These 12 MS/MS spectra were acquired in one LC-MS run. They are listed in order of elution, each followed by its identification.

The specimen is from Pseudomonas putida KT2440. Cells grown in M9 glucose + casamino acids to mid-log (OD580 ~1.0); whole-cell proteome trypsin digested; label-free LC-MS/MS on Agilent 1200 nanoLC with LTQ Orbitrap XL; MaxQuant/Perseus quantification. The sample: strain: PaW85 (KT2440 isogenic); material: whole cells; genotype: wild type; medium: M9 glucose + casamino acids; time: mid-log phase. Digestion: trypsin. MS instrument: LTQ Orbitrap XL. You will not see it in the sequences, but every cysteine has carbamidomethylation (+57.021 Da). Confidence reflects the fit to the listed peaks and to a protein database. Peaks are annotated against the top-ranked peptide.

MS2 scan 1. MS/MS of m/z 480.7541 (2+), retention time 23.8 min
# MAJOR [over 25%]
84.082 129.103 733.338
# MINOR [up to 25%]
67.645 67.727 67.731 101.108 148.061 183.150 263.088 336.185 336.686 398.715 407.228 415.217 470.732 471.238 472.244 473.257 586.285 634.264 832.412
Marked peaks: 148.061 is y1, 263.088 is y2, 634.264 is y6, 733.338 is y7, 832.412 is y8, 407.228 is b8^2, 398.715 is b8-NH3^2, 101.108 is a1, 472.244 is precursor-NH3^2, 84.082 is immonium K-NH3
Call: KVVDKGADE
P(correct): 99%
Next best: none close
Modifications: none; Protein: Large ribosomal subunit protein bL32 (rpmF, Q88LL9); Position in protein: 52-60

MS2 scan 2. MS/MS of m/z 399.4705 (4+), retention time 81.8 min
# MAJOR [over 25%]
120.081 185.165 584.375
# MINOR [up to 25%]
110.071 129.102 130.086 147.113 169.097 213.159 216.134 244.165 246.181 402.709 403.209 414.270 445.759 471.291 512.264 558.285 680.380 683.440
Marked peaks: 147.113 is y1, 246.181 is y2, 414.270 is y4, 445.759 is y8^2, 129.102 is y1-H2O, 130.086 is y1-NH3, 169.097 is int. PA, 216.134 is int. SK, 110.071 is immonium H, 120.081 is immonium F
Call: FGASKVDPLEHPAVK
P(correct): 90%
Next best: none close
Modifications: none; Protein: Phosphoglucosamine mutase (glmM, Q88DV3); Position in protein: 377-391

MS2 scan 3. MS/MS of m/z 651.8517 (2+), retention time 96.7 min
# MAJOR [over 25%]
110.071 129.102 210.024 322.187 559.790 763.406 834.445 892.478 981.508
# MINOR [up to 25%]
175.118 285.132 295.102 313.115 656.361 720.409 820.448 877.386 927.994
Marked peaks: 175.118 is y1, 763.406 is y6, 834.445 is y7, 981.508 is y8, 559.790 is y9^2, 322.187 is b3, 285.132 is int. HF, 110.071 is immonium H
Call: LAHFAPYQVTR
P(correct): 99%
Next best: none close
Modifications: none; Protein: Ornithine carbamoyltransferase (argF, Q88NX4); Position in protein: 234-244

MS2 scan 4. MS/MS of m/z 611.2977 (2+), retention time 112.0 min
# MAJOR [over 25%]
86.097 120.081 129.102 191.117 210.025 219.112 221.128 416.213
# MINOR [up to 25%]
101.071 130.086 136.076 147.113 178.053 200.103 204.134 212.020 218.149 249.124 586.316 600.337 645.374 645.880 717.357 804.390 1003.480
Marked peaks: 147.113 is y1, 204.134 is y2, 416.213 is y4, 586.316 is y6, 717.357 is y7, 804.390 is y8, 1003.480 is y10, 219.112 is b2, 129.102 is y1-H2O, 130.086 is y1-NH3, 191.117 is a2, 200.103 is int. AQ, 86.097 is immonium L/I, 101.071 is immonium Q, 120.081 is immonium F
Call: AFAQSMGIPDGK
P(correct): 99%
Next best: none close
Modifications: none; Protein: Ferrochelatase (hemH, Q88PV4); Position in protein: 236-247

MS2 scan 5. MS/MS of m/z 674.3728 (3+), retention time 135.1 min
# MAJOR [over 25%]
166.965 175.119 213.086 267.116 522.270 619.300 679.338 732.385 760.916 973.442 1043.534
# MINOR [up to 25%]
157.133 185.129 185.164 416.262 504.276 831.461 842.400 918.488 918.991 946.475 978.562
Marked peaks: 175.119 is y1, 504.276 is y4, 619.300 is y5, 732.385 is y6, 831.461 is y7, 946.475 is y8, 1043.534 is y9, 522.270 is y9^2, 978.562 is b9, 213.086 is int. PD
Call: VKHVNSVLTPDVLDESIR
P(correct): 90%
Next best: none close
Modifications: none; Protein: Uncharacterized protein (PP_3705, Q88GL6); Position in protein: 145-162

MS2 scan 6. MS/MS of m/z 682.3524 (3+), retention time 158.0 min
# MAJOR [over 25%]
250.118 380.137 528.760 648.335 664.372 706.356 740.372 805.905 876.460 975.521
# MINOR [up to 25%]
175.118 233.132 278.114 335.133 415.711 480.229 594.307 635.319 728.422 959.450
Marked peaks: 175.118 is y1, 635.319 is y5, 706.356 is y6, 876.460 is y8, 415.711 is b7^2, 959.450 is b8, 480.229 is b8^2, 528.760 is b9^2
Call: FKRGPEDEPIGLALESMR
P(correct): 90%
Next best: none close
Modifications: none; Protein: Lipase (PP_2083, Q88L52); Position in protein: 202-219

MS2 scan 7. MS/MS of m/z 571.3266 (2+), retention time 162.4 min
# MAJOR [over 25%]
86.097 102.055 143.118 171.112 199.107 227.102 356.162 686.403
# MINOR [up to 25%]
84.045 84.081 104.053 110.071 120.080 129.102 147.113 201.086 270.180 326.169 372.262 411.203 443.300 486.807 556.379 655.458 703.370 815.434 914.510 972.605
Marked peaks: 147.113 is y1, 372.262 is y3, 443.300 is y4, 556.379 is y5, 655.458 is y6, 356.162 is b3, 129.102 is y1-H2O, 270.180 is y5-NH3^2, 84.045 is a1, 84.081 is immonium K-NH3, 86.097 is immonium L/I, 104.053 is immonium M
Call: [-17.0265]-QLMMVIAPKK
P(correct): 99%
Next best: none close
Modifications: cyclisation to pyroglutamate on the N-terminus; Protein: Translation initiation factor IF-3 (infC, Q88K26); Position in protein: 172-181

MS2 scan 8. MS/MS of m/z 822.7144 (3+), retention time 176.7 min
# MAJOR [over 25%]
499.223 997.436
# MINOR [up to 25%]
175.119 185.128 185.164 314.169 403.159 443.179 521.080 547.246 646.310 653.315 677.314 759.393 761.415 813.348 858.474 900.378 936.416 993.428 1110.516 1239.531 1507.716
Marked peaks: 175.119 is y1, 653.315 is y5, 813.348 is y6, 900.378 is y7, 997.436 is y8, 499.223 is y8^2, 1110.516 is y9, 185.128 is b2, 314.169 is b3, 677.314 is b6, 936.416 is b8, 993.428 is b9, 547.246 is y9-NH3^2, 1239.531 is b11-H2O
Call: ALEYAEQMGYTVIPSCSYVER
P(correct): 99%
Next best: none close
Modifications: only the fixed ones; Protein: N-acetyltransferase domain-containing protein (PP_2323, Q88KG7); Position in protein: 111-131

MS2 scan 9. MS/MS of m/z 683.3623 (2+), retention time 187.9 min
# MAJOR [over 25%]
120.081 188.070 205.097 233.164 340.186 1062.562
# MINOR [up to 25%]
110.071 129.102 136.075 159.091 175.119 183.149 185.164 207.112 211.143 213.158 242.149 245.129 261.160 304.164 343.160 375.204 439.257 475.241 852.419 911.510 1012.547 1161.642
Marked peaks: 205.097 is y1, 304.164 is y2, 261.160 is b2, 375.204 is b3, 852.419 is b7, 475.241 is b8^2, 1062.562 is b9, 1161.642 is b10, 233.164 is a2, 183.149 is int. PL-CO, 185.164 is int. LV-CO, 211.143 is int. PL, 213.158 is int. LV, 340.186 is int. EPL, 439.257 is int. EPLV, 120.081 is immonium F, 136.075 is immonium Y, 159.091 is immonium W
Call: FINYKGEPLVW
P(correct): 99%
Next best: none close
Modifications: none; Protein: Oxidoreductase, short chain dehydrogenase/reductase family (PP_0592, Q88QA2); Position in protein: 218-228

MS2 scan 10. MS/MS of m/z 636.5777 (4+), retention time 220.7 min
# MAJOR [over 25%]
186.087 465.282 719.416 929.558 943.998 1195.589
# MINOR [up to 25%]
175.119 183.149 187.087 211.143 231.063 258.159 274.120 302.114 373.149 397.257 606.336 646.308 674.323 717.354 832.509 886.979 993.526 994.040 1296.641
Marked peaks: 397.257 is y3, 1195.589 is y10, 1296.641 is y11, 717.354 is y12^2, 886.979 is y15^2, 943.998 is y16^2, 993.526 is y17^2, 186.087 is b2, 373.149 is int. ADW, 465.282 is int. LLHT
Call: GQADWVNLLLHTPESDELQHLK
P(correct): 90%
Next best: none close
Modifications: none; Protein: Uncharacterized protein (PP_4562, Q88EA4); Position in protein: 50-71

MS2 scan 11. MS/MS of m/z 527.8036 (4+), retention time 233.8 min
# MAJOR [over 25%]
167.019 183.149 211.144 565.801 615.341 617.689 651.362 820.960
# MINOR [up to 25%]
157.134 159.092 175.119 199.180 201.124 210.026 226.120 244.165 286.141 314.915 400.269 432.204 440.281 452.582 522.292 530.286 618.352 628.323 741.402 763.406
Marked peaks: 175.119 is y1, 400.269 is y3, 530.286 is y9^2, 565.801 is y10^2, 615.341 is y11^2, 820.960 is y15^2, 617.689 is y17^3
Call: SGLPLVQLAVALDKMGDKPR
P(correct): 90%
Next best: none close
Modifications: none; Protein: Alpha-2-macroglobulin (yfhM, Q88QC4); Position in protein: 1318-1337

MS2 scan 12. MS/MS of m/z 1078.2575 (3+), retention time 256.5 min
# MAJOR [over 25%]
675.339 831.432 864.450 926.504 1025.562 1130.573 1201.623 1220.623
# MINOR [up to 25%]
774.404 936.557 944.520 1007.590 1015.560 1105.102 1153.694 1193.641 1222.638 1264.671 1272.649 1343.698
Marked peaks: 675.339 is y7, 774.404 is y8, 831.432 is y9, 944.520 is y10, 1015.560 is y11, 1130.573 is y12, 1201.623 is y13, 1272.649 is y14, 1343.698 is y15, 926.504 is b8, 1025.562 is b9, 1007.590 is b20-H2O^2
Call: AVLLDLDWVPGKPVSLSVAAADALGVGEGASVR
P(correct): 90%
Next best: none close
Modifications: none; Protein: Arginine N-succinyltransferase, subunit alpha (astA-II, Q88EI2); Position in protein: 303-335